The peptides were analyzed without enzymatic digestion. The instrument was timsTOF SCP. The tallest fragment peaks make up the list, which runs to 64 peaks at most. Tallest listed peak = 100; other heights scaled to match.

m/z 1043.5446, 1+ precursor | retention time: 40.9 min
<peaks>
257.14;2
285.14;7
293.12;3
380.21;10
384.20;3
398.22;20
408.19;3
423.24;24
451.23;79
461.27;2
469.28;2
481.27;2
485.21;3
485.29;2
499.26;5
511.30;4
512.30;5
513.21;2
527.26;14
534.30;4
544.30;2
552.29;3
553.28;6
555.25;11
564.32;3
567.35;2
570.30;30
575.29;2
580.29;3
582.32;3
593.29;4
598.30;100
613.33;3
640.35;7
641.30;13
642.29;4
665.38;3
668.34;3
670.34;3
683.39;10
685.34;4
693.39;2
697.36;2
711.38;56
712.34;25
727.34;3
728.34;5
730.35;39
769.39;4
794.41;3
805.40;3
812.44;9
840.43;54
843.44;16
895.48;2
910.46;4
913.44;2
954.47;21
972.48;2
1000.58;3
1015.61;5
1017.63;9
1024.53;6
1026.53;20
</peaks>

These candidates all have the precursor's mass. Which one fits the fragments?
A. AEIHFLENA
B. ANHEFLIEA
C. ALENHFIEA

Choice A (AEIHFLENA).

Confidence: 0.90
Peaks accounted for: 398.22 [IHF internal]; 423.24 [a4]; 451.23 [b4]; 511.30 [IHFL internal]; 527.26 [EIHF internal]; 570.30 [a5]; 580.29 [b5-H2O]; 593.29 [y5]; 598.30 [b5]; 683.39 [a6]; 711.38 [b6]; 730.35 [y6]; 812.44 [a7]; 840.43 [b7]; 843.44 [y7]; 954.47 [b8]; 972.48 [y8]